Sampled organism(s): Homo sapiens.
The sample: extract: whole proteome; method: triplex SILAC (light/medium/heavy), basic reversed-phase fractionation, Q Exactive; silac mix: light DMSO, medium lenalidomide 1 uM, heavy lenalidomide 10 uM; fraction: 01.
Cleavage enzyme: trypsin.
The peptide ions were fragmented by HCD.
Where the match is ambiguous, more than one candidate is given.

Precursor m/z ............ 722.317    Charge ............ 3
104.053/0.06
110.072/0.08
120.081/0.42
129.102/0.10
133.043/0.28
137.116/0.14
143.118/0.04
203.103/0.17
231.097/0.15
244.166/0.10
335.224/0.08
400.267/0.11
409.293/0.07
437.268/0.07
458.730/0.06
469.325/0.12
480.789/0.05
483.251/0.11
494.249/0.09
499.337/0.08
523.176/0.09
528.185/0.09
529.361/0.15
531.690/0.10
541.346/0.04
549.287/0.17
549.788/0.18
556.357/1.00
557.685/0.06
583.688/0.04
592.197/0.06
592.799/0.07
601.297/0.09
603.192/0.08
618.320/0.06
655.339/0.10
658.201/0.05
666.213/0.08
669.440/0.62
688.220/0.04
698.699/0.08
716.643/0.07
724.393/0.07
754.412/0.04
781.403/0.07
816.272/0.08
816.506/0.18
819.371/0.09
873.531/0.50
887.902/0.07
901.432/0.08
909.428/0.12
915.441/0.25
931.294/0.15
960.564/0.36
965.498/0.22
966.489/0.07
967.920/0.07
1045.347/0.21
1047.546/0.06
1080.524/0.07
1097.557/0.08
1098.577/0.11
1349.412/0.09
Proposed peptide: TEC[Carbamidomethyl]HC[Carbamidomethyl]GADNC[Carbamidomethyl]SGFLGVRPK (confidence 99%)
Modified residues: carbamidomethylation on C3, carbamidomethylation on C5 and carbamidomethylation on C10
Elemental formula: C87H137N29O30S3
Theoretical neutral mass: 2163.9248 Da
From protein: Histone-lysine N-methyltransferase NSD3 (NSD3, Q9BZ95)
Residues: 1271-1289
Precursor neutral mass: 2163.929 Da
Fragment assignments:
* 110.072 = imm. H
* 120.081 = imm. F
* 129.102 = y1-H2O
* 133.043 = imm. C(cam)
* 203.103 = a2
* 231.097 = b2
* 244.166 = y2
* 335.224 = y6++
* 400.267 = y3
* 437.268 = y8++
* 480.789 = y9++
* 499.337 = y4
* 523.176 = b9++
* 528.185 = b4
* 556.357 = y5
* 603.192 = b10++
* 666.213 = b12-H2O++
* 669.440 = y6
* 688.220 = b5
* 716.643 = precursor-NH3+++
* 816.272 = b7
* 816.506 = y7
* 819.371 = y15++
* 873.531 = y8
* 887.902 = y16++
* 931.294 = b8
* 960.564 = y9
* 967.920 = y17++
* 1045.347 = b9
* 1349.412 = b12